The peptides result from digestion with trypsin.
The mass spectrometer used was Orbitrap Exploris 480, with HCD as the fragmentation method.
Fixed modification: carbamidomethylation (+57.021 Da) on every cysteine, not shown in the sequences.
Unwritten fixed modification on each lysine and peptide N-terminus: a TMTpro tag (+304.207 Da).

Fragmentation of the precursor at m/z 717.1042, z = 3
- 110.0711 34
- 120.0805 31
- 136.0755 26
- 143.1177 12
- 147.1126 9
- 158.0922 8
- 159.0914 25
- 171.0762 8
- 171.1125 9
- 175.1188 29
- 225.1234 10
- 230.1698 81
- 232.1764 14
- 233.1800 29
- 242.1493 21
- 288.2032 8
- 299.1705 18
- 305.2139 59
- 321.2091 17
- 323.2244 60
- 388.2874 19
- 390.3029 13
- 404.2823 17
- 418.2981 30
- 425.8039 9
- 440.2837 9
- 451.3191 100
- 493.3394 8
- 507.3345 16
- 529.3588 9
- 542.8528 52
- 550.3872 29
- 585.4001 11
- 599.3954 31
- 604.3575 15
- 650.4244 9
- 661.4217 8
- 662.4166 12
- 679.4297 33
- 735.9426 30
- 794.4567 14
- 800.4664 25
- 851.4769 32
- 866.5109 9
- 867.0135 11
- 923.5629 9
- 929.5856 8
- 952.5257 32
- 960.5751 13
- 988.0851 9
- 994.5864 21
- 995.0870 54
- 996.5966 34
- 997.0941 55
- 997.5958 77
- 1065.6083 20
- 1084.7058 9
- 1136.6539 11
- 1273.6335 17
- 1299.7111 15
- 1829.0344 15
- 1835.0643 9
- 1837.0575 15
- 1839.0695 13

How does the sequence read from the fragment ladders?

The precursor sits at m/z 717.1042 with charge 3+, so the neutral mass is 2148.291 Da.

y ions: C-terminus first, starting mass water plus a proton (19.018):
y1 451.3191: +432.3013 = K(+304.21)
y2 550.3872: +99.0681 = V
y3 679.4297: +129.0425 = E
y4 794.4567: +115.0270 = D
y5 851.4769: +57.0202 = G
y6 952.5257: +101.0488 = T
y7 1065.6083: +113.0826 = L/I
y8 1136.6539: +71.0456 = A
y9 1299.7111: +163.0572 = Y
Gap between the last y ion and the whole peptide (MH+): 849.59 = a gap consistent with K(+304.21) + L/I, after taking off the terminal +304.21

With a proton (1.007) as the starting point, the b ladder from the N-terminus reads:
b1 418.2981: +417.2908 = L/I with the terminal +304.21
b 1084.7058: +666.4077 = a stretch that the mass alone does not identify

Between the cleavages of b 418.2981 and y 1299.7111, by the precursor mass: 432.30 = K(+304.21)

LKYALTGDEVK matches; calculated mass 2148.298 Da. The masses do not tell L from I, so that choice is not read from the ladders.

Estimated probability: 99%
Assignments: imm(Y) at 136.0755, intact tag at 305.2139, a1+ at 390.3029, b1+ at 418.2981, b2++ at 425.8039, y1+ at 451.3191, b3++ at 507.3345, b4++ at 542.8528, y2+ at 550.3872, b5++ at 599.3954, y3-H2O+ at 661.4217, y3+ at 679.4297, b8++ at 735.9426, y4+ at 794.4567, b9++ at 800.4664, y5+ at 851.4769, y10++ at 866.5109, y10++ 13C at 867.0135, y6+ at 952.5257, y7+ at 1065.6083, b4+ at 1084.7058, y8+ at 1136.6539, y9+ at 1299.7111